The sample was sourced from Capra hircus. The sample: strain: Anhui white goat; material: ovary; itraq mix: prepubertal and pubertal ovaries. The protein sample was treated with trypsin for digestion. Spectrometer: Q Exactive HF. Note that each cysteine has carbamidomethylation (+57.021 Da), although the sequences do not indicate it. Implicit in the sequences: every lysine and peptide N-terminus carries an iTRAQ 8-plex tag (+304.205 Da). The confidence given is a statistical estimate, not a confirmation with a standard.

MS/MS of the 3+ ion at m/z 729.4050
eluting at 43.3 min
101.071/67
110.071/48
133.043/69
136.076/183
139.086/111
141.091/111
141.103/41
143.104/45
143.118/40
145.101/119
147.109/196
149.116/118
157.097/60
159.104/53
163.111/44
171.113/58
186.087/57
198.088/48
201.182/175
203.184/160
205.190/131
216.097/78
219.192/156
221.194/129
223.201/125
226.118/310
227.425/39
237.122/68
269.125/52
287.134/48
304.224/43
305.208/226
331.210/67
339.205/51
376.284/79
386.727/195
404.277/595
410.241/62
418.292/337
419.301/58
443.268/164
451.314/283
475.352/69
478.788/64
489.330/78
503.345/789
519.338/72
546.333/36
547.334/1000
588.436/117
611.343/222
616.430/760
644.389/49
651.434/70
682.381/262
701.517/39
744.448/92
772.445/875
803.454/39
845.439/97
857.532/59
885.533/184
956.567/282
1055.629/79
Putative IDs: {"LEPQIAVANTYACK": "99%"}
PTMs: only the fixed ones; Elemental formula: C83[13C]14H160N24[15N]2O28S; Monoisotopic mass: 2185.2026 Da; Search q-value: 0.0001; Observed mass: 2185.193 Da; Order not shown by the fragments: A8-T10
Peak identities: 101.071 imm Q, 133.043 imm C(cam), 136.076 imm Y, 287.134 int. ANT, 305.208 cleaved tag, 418.292 b1, 451.314 y1, 519.338 a2, 547.334 b2, 611.343 y2, 644.389 b3, 682.381 y3, 744.448 a4, 772.445 b4, 845.439 y4, 857.532 a5, 885.533 b5, 956.567 b6, 1055.629 b7